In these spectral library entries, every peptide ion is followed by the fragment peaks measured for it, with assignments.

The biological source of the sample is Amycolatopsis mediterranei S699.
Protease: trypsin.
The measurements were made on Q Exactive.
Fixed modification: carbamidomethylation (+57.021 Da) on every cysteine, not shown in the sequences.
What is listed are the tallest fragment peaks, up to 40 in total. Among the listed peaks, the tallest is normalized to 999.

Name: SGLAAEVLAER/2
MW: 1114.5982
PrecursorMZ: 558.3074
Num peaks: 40
84.045 27 E-H2O immonium
86.097 999 L/I immonium
102.055 32 E immonium
110.071 32
115.086 29 internal AA-CO
120.081 37
129.102 39
136.076 51
143.081 43 internal AA
143.117 36
145.060 45 b2
157.133 53 internal LA-CO
175.119 166 y1
185.128 64 internal LA
185.165 30
201.087 33 internal AE
207.826 55
213.123 49
242.149 29 internal GLA
251.102 56
258.145 457 b3
269.124 34
272.124 35 internal AAE
284.160 41
287.134 31 y2-NH3
301.187 45 a4
304.162 32 y2
329.182 105 b4
355.195 27
372.225 45 a5
375.197 131 y3
382.208 39 b5-H2O
400.219 37 b5
488.282 196 y4
529.261 28 b6
587.351 293 y5
698.384 30 y6-H2O
716.393 431 y6
787.430 719 y7
858.467 657 y8
Est. probability: 99%

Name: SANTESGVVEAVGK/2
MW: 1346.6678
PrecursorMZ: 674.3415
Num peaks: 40
129.102 432 y1-H2O
131.081 339 a2
136.076 238
143.118 270 internal AV-CO
147.113 127 y1
159.076 405 b2
170.092 379
171.113 177 internal AV
175.118 247
186.124 322
198.087 460 internal NT-H2O
204.134 575 y2
207.857 272
216.097 263 internal NT
273.120 128 b3
303.204 222 y3
327.132 134
333.157 184
356.157 152 b4-H2O
361.151 158
374.169 136 b4
374.240 304 y4
485.199 183 b5-H2O
503.283 253 y5
586.296 265 y12-H2O(2+)
602.351 346 y6
644.302 403
665.330 132 parent-H2O(2+)
671.419 154
758.445 396 y8
800.465 172
845.474 999 y9
915.490 158
920.415 270
974.515 561 y10
986.519 348
1002.483 136
1049.453 289
1075.567 240 y11
1162.531 230
Est. probability: 99%